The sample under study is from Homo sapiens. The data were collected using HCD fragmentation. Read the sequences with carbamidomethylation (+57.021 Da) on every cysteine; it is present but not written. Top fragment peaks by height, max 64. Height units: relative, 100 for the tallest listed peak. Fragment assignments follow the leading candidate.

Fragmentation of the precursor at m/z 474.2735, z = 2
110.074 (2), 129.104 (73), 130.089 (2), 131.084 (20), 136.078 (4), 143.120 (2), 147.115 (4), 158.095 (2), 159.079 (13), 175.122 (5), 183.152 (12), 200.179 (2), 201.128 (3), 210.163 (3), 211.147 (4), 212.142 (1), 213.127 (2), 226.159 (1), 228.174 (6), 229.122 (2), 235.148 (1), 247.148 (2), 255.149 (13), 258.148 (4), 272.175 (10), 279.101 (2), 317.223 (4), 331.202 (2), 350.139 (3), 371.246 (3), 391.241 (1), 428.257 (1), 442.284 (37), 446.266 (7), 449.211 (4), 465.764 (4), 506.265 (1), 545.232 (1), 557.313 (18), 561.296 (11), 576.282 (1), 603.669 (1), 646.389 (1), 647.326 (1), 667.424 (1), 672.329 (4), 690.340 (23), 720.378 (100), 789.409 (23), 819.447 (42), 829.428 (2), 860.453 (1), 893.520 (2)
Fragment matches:
175.122  y1+ +R
272.175  y2+ +P
371.246  y3+ +V
442.284  y4+ +A
557.313  y5+ +D
720.378  y6+ +Y
819.447  y7+ +V
228.174  b2+ +KV
391.241  b3+ +Y
506.265  b4+ +D
158.095  y1-NH3+
255.149  y2-NH3+
210.163  b2-H2O+
211.147  b2-NH3+
200.179  a2+
465.764  prec-NH3++
279.101  internal YD
350.139  internal YDA
449.211  internal VYDA
136.078  immonium Y
Candidates:
- KVYDAVPR (0.99)
Cleavages seen: 7 of 7 | Source protein: SLAM family member 8 (SLAMF8, Q9P0V8) | Protein positions: 120-127 | Organism: Homo sapiens | Precursor neutral mass: 946.532 Da | Order taken from the database: none